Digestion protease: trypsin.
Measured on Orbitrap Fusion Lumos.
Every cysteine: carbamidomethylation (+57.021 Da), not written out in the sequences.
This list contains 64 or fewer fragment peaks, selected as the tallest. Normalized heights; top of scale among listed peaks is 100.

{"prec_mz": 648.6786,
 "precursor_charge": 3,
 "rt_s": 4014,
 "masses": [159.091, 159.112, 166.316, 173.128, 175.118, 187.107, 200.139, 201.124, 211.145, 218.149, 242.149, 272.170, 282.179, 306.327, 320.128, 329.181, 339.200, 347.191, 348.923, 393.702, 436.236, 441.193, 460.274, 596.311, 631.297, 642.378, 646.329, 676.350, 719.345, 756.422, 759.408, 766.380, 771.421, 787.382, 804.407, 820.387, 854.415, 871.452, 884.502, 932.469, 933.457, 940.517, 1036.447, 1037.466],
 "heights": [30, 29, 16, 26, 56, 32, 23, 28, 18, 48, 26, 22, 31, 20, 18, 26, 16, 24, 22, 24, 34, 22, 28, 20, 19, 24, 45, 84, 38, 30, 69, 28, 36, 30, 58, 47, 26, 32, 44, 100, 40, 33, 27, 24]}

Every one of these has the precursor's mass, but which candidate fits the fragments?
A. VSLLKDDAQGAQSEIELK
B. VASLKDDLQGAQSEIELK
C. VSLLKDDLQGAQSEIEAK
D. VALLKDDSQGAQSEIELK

Answer C: VSLLKDDLQGAQSEIEAK. Matched b and y ions stand at 3 for A, 0 for B, 10 for C and 0 for D.

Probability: 99%
Fragment assignments:
- a2, 159.11
- b2, 187.11
- y2-H2O, 200.14
- y2-NH3, 201.12
- y2, 218.15
- LQ internal, 242.15
- b3-H2O, 282.18
- y3-H2O, 329.18
- y3, 347.19
- y7-H2O 2+, 393.70
- y4, 460.27
- y6, 676.35
- y14 2+, 766.38
- b7, 771.42
- y7-NH3, 787.38
- y7, 804.41
- b8, 884.50
- y9, 932.47